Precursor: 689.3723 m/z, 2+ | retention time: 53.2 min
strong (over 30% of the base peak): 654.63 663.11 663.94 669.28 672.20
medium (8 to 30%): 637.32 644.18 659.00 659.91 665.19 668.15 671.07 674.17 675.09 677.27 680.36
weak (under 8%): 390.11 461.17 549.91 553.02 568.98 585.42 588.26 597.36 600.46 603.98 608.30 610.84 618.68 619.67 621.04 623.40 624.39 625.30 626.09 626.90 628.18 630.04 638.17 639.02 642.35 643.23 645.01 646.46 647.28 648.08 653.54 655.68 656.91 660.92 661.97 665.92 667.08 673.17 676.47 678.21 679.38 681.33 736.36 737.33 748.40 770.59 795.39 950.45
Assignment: AITAATLQFAE[Carbamidomethyl]GK, speculative
Ions assigned: y3 +E[Carbamidomethyl]GK at 390.11; y4 +A at 461.17; y5 +F at 608.30; y6 +Q at 736.36; y8 +TL at 950.45; b7 at 642.35; b8 +Q at 770.59; b7-H2O at 624.39; precursor-H2O²⁺ at 680.36

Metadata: Enzyme used for proteolysis: trypsin. Spectra were acquired by CID fragmentation. Fragments were measured at unit resolution, so match them within 0.5 m/z.